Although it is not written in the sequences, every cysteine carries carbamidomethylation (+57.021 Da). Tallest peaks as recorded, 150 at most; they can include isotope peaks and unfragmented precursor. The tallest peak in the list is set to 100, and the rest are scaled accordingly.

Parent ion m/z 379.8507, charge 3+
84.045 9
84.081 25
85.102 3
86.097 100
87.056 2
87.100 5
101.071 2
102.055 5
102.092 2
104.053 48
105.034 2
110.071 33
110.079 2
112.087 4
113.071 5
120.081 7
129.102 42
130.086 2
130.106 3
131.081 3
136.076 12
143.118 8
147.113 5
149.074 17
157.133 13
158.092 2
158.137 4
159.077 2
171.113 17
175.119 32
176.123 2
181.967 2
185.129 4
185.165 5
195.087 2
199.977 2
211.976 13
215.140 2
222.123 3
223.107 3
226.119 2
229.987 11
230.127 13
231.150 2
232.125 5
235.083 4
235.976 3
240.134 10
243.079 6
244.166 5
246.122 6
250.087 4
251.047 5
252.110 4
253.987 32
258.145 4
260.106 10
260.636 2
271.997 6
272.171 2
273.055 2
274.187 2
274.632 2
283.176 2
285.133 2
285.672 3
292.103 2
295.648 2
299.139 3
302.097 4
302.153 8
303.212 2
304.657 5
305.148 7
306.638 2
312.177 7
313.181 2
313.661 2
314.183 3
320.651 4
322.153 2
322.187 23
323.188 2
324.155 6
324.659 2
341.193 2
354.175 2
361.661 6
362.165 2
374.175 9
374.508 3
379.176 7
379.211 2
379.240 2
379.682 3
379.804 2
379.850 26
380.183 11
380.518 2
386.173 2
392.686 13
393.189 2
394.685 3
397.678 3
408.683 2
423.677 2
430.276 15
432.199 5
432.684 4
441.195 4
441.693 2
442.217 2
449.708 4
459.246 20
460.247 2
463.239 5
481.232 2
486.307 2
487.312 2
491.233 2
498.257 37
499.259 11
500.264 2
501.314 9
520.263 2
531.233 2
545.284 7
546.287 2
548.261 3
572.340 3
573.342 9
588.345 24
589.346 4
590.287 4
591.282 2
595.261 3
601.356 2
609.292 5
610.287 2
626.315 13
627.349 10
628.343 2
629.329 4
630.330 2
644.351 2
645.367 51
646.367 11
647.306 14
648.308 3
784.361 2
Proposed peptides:
  (-17.03)-QKNHGMHFR (confidence 0.99)
Mods: cyclisation to pyroglutamate on the N-terminus | Theoretical neutral mass: 1136.5298 Da | Precursor mass error: +0.4 ppm | Share of listed intensity explained: 34% | Bonds covered: 7 of 8 | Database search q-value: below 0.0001 | Protein: Ribulose bisphosphate carboxylase large chain (rbcL, O03042) | Protein's organism: Arabidopsis thaliana | Neutral mass: 1136.530 Da
Interpreted peaks: y1 = 175.119; y2 = 322.187; y3 = 459.246; y3(2+) = 230.127; y4 = 590.287; y4(2+) = 295.648; y5 = 647.306; y5(2+) = 324.155; y6 = 784.361; y6(2+) = 392.686; y7(2+) = 449.708; b2 = 240.134; b3 = 354.175; b4 = 491.233; b4(2+) = 246.122; b5 = 548.261; b5(2+) = 274.632; b7(2+) = 408.683; y1-NH3 = 158.092; y3-NH3 = 442.217; y7-NH3(2+) = 441.195; b2-H2O = 222.123; b2-NH3 = 223.107; b5-NH3 = 531.233; a1 = 84.045; a4 = 463.239; a5 = 520.263; precursor-NH3(3+) = 374.175; precursor(3+) = 379.850; imm K-NH3 = 84.081; imm N = 87.056; imm Q = 101.071; imm M = 104.053; imm H = 110.071; imm R-NH3 = 112.087; imm F = 120.081; y1 isotope = 176.123; y2 isotope = 323.188; y5(2+) isotope = 324.659; precursor-NH3(3+) isotope = 374.508; precursor(3+) isotope = 380.183; precursor(3+) 2nd isotope = 380.518; y6(2+) isotope = 393.189; y7-NH3(2+) isotope = 441.693; y3 isotope = 460.247; y5 isotope = 648.308

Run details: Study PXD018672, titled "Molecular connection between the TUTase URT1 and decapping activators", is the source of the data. The sample was taken from Arabidopsis thaliana. Proteins were cut into peptides with trypsin.